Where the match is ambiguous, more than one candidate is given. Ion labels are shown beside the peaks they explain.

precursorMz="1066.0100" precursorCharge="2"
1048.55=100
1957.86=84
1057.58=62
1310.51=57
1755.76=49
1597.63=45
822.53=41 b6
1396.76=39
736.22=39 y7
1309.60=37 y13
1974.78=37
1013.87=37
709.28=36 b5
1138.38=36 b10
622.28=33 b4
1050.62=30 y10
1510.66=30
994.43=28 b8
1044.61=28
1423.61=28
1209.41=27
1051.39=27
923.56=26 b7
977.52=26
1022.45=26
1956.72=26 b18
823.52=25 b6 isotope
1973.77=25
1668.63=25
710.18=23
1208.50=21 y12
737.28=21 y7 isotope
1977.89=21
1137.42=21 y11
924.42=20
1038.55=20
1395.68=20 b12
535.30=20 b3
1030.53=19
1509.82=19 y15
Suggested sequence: [+229.1629]-FSASSLTASGQESSNGTDR
Match confidence: 99%
PTMs: a TMT 6/10/11-plex tag on the N-terminus
Formula: C83[13C]4H140N25[15N]O36
Theoretical neutral mass: 2130.0028 Da
Share of listed intensity explained: 36%
Backbone bonds with an ion: 10 of 18
Taxon: Homo sapiens
Precursor neutral mass: 2130.005 Da
Stretches of unproven order: F1-A3, Q11-E12, S13-D18

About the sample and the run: Derived from Homo sapiens. The sample: run type: fraction series; strain: Jurkat; material: cells; health: T-cell acute lymphoblastic leukemia cell line; time: 4 hours; tmt channels: vehicle (DMSO) x3, ALV1 1 µM, ALV2 1 µM; fraction: 6. The digesting enzyme was trypsin. Fragmentation: CID; instrument: Orbitrap Fusion Lumos. MS2 resolution: low (0.5 m/z tolerance).